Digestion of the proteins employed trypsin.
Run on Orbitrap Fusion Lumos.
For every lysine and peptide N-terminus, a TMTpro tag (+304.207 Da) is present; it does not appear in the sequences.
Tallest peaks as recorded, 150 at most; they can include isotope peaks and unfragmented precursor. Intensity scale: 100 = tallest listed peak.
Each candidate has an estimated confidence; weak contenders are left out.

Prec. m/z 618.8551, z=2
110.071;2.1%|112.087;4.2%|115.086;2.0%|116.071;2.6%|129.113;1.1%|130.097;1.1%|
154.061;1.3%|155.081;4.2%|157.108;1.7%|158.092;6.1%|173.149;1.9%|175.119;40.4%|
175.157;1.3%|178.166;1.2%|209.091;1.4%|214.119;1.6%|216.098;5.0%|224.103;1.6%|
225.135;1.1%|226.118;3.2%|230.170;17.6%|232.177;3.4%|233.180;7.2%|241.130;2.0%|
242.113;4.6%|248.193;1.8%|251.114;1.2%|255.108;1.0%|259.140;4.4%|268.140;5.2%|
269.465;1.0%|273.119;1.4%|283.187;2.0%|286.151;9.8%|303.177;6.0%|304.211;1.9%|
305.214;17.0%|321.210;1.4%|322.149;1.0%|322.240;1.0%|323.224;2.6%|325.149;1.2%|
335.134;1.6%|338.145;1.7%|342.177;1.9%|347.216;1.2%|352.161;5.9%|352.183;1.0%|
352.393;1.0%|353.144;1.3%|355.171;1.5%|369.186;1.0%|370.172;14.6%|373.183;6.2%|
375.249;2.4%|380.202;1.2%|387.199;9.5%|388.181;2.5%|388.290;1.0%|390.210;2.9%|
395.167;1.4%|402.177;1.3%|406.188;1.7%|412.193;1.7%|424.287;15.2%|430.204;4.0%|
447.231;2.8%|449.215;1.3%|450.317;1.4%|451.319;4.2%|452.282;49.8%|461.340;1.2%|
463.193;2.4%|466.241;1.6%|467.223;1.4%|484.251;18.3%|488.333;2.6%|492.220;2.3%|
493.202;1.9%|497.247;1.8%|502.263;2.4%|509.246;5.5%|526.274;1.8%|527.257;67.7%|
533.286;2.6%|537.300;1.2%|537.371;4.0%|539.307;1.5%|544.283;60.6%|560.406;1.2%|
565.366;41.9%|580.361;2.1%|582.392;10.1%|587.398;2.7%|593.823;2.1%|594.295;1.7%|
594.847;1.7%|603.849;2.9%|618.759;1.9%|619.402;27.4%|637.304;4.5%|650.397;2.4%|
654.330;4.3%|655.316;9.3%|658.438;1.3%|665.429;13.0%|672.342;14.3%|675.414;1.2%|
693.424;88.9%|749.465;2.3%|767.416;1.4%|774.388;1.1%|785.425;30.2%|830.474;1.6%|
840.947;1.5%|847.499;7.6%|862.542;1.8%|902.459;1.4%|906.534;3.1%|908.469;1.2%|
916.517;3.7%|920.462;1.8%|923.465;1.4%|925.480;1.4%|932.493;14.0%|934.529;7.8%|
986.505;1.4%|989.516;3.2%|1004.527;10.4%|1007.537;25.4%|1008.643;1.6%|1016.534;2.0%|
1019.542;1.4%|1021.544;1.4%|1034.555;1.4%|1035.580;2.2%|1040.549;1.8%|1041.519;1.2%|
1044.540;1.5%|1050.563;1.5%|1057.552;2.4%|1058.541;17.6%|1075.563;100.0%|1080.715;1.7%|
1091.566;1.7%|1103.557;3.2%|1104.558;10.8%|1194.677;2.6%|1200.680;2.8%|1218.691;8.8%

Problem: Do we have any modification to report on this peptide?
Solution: No reportable modification.

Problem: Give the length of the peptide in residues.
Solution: 8 residues in total.

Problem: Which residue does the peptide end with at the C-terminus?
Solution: Arginine (R).

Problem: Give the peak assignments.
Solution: 175.119: y1; 303.177: y2; 390.210: y3; 447.231: y4; 544.283: y5; 672.342: y6; 785.425: y7; 452.282: b1; 565.366: b2; 693.424: b3; 847.499: b5; 934.529: b6; 157.108: y1-H2O; 158.092: y1-NH3; 286.151: y2-NH3; 373.183: y3-NH3; 430.204: y4-NH3; 526.274: y5-H2O; 527.257: y5-NH3; 654.330: y6-H2O; 655.316: y6-NH3; 767.416: y7-H2O; 675.414: b3-H2O; 830.474: b5-NH3; 916.517: b6-H2O; 424.287: a1; 537.371: a2; 665.429: a3; 906.534: a6; 155.081: int. PG; 216.098: int. SQ; 224.103: int. PGS-H2O; 226.118: int. QP; 242.113: int. PGS; 255.108: int. GSQ-H2O; 273.119: int. GSQ; 370.172: int. QPGS; 112.087: Imm-R-NH3; 129.113: Imm-R; 305.214: whole tag

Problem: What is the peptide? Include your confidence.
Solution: FLQPGSQR - near certain, 99%

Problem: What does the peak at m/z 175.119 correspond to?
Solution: The m/z 175.119 peak is y1, meaning the last residue (R), charge 1+.

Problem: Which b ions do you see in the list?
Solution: b1, b2, b3, b5 and b6.